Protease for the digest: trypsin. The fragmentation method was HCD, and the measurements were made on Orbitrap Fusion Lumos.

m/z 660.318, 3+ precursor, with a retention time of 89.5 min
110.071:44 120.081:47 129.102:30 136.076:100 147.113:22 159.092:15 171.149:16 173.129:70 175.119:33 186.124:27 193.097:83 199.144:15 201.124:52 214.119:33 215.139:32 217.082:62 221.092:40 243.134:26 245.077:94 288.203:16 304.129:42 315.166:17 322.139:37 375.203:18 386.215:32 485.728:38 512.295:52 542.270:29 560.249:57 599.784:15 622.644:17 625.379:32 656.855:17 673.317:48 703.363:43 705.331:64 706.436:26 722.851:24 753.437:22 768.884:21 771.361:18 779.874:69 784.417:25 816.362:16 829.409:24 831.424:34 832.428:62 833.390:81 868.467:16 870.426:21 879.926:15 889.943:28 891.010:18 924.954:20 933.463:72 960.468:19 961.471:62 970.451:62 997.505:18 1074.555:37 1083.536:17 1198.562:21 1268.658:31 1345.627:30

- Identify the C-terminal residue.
  R (arginine).

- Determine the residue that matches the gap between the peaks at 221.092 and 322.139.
  Observed 101.047, residue mass 101.048, matched to threonine (T).

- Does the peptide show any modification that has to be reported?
  None.

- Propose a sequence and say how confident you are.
  GYTVNVFDIHQGFDNPR
Estimated confidence: 99%
Could also be: n/a

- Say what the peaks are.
  110.071: imm. H; 120.081: imm. F; 136.076: imm. Y; 173.129: internal TV-CO; 175.119: y1; 186.124: internal VN-CO; 193.097: a2; 201.124: internal TV; 214.119: internal VN; 221.092: b2; 304.129: b3-H2O; 315.166: internal TVN; 322.139: b3; 386.215: y3; 485.728: y8²⁺; 542.270: y9²⁺; 599.784: y10²⁺; 673.317: y11²⁺; 705.331: y6; 722.851: y12²⁺; 771.361: y13-NH3²⁺; 779.874: y13²⁺; 816.362: y7-NH3; 829.409: y14²⁺; 833.390: y7; 879.926: y15²⁺; 961.471: y16²⁺; 970.451: y8; 1083.536: y9; 1198.562: y10; 1345.627: y11